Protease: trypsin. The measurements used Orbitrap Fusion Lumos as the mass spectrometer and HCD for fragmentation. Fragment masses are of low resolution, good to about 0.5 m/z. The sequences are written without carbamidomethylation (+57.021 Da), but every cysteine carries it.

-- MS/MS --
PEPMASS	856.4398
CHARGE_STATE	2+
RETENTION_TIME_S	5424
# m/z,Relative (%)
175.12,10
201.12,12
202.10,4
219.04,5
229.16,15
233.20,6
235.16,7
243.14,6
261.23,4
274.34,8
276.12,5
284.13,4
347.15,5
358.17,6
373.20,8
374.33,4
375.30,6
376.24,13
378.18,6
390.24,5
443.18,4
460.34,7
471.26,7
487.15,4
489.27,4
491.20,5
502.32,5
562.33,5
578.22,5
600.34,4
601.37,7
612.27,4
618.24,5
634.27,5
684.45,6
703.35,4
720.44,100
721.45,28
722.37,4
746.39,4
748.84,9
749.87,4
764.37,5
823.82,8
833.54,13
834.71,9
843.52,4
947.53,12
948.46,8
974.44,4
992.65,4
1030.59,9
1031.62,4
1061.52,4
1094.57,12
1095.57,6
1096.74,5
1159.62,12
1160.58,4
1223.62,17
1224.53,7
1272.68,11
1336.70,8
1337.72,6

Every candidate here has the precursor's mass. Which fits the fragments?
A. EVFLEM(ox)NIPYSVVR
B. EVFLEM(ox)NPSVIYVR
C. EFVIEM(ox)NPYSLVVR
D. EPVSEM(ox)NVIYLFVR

Answer: A, EVFLEM(ox)NIPYSVVR.

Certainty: confident
Assigned peaks: 720.44 -> y6, 721.45 -> y6 13C, 1223.62 -> y10, 229.16 -> b2, 376.24 -> b3, 833.54 -> y7, 201.12 -> a2, 947.53 -> y8, 1094.57 -> y9, 175.12 -> y1, 834.71 -> y7 13C, 373.20 -> y3, 274.34 -> y2, 1336.70 -> y11, 948.46 -> y8 13C, 1224.53 -> y10 13C, 460.34 -> y4, 471.26 -> b4-H2O, 1337.72 -> y11 13C, 358.17 -> b3-H2O, 1095.57 -> y9 13C, 618.24 -> b5, 1061.52 -> a9, 600.34 -> b5-H2O, 974.44 -> b8-H2O, 992.65 -> b8, 703.35 -> y6-NH3, 489.27 -> b4